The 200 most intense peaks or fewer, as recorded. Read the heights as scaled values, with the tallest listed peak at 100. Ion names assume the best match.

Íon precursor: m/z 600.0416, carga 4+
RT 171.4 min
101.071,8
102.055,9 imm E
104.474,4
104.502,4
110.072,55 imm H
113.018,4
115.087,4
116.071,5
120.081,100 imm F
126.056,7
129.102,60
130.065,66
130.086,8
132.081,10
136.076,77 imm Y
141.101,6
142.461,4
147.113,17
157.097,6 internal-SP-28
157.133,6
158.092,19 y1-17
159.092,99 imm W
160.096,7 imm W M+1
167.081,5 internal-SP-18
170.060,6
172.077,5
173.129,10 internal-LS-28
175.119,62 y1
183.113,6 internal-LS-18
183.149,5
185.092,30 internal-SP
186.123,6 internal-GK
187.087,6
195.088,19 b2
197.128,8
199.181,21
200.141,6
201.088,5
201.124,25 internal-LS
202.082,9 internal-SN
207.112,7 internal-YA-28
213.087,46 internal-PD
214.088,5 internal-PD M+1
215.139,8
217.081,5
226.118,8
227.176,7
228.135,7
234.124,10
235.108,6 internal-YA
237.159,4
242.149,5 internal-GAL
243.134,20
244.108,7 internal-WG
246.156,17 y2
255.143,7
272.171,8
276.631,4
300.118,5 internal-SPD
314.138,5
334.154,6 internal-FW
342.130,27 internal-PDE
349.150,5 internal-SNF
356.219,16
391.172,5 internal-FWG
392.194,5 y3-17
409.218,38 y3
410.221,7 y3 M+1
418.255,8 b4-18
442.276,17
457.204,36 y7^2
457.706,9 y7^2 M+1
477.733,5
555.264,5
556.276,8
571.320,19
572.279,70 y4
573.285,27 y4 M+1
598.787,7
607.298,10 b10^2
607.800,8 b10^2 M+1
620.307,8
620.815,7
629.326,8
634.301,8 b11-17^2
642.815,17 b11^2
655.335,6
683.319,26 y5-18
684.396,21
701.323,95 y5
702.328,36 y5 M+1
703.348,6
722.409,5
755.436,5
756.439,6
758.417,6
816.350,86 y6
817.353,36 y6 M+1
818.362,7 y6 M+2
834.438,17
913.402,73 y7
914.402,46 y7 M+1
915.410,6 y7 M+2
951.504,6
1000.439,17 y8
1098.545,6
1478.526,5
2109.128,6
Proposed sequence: HGKLWSNFWGALSPDEYYAR
Certainty: 0.99
Calculated monoisotopic mass: 2396.1338 Da; Observed mass: 2396.137 Da; Residues the ladder does not order: H1-G2, K3-G10

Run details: The sample originates from Homo sapiens. Sample conditions: material: primary fibroblasts; treatment: untreated control; extract: nuclear protein fraction; method: LC-MS/MS Q Exactive, data-dependent, label-free. Proteins were digested with trypsin. Fragmented using HCD.